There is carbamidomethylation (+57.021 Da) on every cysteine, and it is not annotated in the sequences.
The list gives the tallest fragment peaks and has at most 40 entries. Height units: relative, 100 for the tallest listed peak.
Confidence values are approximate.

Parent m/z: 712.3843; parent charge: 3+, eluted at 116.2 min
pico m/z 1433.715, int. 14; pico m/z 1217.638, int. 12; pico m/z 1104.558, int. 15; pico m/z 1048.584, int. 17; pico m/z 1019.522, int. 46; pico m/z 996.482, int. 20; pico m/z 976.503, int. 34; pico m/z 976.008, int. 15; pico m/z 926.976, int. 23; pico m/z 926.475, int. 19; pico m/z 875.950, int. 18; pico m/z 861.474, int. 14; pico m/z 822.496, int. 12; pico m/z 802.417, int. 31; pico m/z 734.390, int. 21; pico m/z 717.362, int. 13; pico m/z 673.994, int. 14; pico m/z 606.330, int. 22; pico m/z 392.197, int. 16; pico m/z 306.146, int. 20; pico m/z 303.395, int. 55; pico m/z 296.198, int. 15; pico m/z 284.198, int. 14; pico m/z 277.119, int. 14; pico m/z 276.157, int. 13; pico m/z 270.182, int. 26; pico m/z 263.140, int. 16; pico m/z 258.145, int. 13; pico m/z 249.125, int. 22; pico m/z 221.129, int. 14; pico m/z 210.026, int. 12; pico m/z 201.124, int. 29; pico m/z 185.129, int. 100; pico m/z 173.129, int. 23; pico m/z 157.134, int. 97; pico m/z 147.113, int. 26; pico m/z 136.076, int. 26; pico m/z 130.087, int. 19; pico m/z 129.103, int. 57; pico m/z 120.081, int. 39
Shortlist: {"AIVTFGLSELQDKESLQEK": 0.99}
Modifications: none | Formula: C94H155N23O33 | Share of listed intensity explained: 68% | Protein: Cysteine--tRNA ligase (CysRS-m, Q7K3P0) | Protein positions: 457-475 | Taxon: Drosophila melanogaster | Precursor neutral mass: 2134.131 Da | Stretches of unproven order: A1-I2, G6-L7, S8-E9, K13-Q17
Annotated peaks: 120.081 is imm F; 129.103 is y1-H2O+; 130.087 is y1-NH3+; 147.113 is y1+; 157.134 is a2+; 173.129 is internal-VT-CO; 185.129 is b2+; 201.124 is internal-VT; 221.129 is internal-TF-CO; 249.125 is internal-TF; 258.145 is y2-H2O+; 276.157 is y2+; 284.198 is b3+; 306.146 is internal-TFG; 717.362 is y12++; 802.417 is y14++; 861.474 is y7+; 875.950 is y15++; 926.475 is y16++; 926.976 is y16++ M+1; 976.008 is y17++; 976.503 is y8+; 1104.558 is y9+; 1217.638 is y10+; 1433.715 is y12+

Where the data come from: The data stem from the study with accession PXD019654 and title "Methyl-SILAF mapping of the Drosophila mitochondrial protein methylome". Source species: Drosophila melanogaster. Digestion of the proteins employed trypsin. MS/MS fragmentation: HCD.